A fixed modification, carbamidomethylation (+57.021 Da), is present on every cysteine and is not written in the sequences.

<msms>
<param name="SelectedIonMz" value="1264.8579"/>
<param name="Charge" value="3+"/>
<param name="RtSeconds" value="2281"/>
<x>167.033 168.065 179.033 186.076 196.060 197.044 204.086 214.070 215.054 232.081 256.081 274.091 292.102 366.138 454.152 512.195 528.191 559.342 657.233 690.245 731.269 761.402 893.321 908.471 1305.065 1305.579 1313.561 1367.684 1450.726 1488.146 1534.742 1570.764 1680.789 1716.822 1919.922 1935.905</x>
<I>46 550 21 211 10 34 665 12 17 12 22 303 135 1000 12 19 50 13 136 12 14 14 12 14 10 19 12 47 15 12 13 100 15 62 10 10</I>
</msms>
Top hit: N[+2424.8671]MTLFSDLVAEK (good)
Modifications: an N-glycan of composition HexNAc5Hex6Fuc1NeuAc1 on N1 | Chemical formula: C153H250N20O87S | Monoisotopic mass: 3791.5474 Da | Error: +1.2 ppm | Bond coverage: 3 of 11 | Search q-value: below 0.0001 | Precursor neutral mass: 3791.552 Da | Order not shown by the fragments: N1-L4, S6-D7, L8-K12
Fragment annotation:
m/z 559.342: y5
m/z 761.402: y7
m/z 908.471: y8
m/z 168.065: HexNAc-2H2O oxonium
m/z 186.076: HexNAc-H2O oxonium
m/z 204.086: HexNAc oxonium
m/z 274.091: NeuAc-H2O oxonium
m/z 292.102: NeuAc oxonium
m/z 366.138: HexHexNAc oxonium
m/z 512.195: HexHexNAcFuc oxonium
m/z 528.191: Hex2HexNAc oxonium
m/z 657.233: HexHexNAcNeuAc oxonium
m/z 1367.684: Y0
m/z 1570.764: Y1
m/z 1716.822: Y1+Fuc
m/z 1919.922: Y2+Fuc
m/z 1935.905: Y3

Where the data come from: Proteins were cut into peptides with trypsin. Fragmentation | HCD.